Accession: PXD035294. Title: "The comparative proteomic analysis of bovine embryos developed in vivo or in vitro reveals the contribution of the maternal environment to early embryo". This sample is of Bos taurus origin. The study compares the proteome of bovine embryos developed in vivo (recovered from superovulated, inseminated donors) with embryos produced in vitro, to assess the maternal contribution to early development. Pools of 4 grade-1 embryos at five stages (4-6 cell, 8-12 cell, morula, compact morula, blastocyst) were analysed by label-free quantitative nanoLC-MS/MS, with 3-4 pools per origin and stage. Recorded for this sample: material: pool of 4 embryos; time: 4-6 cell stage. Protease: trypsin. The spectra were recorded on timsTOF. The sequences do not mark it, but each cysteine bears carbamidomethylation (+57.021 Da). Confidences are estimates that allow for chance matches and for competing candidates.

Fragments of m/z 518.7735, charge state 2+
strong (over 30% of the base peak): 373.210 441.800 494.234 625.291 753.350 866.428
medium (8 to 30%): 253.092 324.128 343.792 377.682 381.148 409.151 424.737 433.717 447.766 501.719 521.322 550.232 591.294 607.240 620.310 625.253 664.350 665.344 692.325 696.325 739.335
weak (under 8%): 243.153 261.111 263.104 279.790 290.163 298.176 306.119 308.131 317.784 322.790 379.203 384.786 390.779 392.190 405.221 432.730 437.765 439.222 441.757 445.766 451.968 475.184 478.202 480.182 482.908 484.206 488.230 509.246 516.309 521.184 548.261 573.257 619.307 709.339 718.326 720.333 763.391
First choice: AVLGAHDPEK
Probability correct: 99%
Lower-ranked matches: none in contention
Explained intensity: 39%
Backbone bonds with an ion: 6 of 9
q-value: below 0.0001
From protein: Sterol-4-alpha-carboxylate 3-dehydrogenase, decarboxylating (NSDHL, Q3ZBE9)
Location: 165-174
Protein's organism: Bos taurus
Residues the ladder does not order: A1-V2, P8-K10
Ions assigned: 324.128 = internal AHD | 373.210 = y3 | 379.203 = internal LGAH | 381.148 = internal GAHD | 433.717 = y8^2+ | 488.230 = y4 | 625.291 = y5 | 664.350 = b7 | 696.325 = y6 | 753.350 = y7 | 866.428 = y8